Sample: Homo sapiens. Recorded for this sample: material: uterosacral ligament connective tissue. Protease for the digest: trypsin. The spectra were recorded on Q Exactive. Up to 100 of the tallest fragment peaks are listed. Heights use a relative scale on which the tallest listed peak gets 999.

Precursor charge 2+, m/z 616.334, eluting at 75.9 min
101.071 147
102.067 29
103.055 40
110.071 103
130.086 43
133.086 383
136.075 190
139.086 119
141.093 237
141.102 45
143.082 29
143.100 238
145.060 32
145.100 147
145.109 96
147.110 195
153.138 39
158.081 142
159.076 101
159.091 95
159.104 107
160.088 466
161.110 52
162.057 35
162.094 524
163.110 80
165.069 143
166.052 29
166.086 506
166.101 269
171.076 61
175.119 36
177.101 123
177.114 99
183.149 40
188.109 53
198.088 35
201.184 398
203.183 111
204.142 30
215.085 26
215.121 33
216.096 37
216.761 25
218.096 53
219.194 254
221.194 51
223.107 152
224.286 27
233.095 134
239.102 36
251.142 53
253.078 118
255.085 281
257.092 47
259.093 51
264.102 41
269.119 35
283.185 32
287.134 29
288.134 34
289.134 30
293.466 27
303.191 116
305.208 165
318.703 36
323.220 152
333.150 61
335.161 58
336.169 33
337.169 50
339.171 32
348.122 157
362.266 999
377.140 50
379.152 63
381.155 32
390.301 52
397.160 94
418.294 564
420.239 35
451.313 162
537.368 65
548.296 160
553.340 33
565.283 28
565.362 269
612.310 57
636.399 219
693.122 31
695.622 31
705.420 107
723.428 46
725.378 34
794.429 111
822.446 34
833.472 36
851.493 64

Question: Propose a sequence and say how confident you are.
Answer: [iTRAQ8plex]-IFASQASGF
Estimated confidence: firm
Runners-up: none close

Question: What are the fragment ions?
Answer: 418.294 (b1), 166.086 (y1), 565.362 (b2), 636.399 (b3), 305.208 (cleaved tag), 223.107 (y2), 101.071 (imm(Q)), 705.420 (b4-H2O), 537.368 (a2), 851.493 (b5), 390.301 (a1), 723.428 (b4), 833.472 (b5-H2O)

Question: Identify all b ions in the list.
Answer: b1, b2, b3, b4 and b5.

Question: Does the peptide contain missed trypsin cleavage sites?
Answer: Missed sites: 0.

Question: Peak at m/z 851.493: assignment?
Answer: Assignment for m/z 851.493: b5, i.e. the first 5 residues (IFASQ), charge 1+.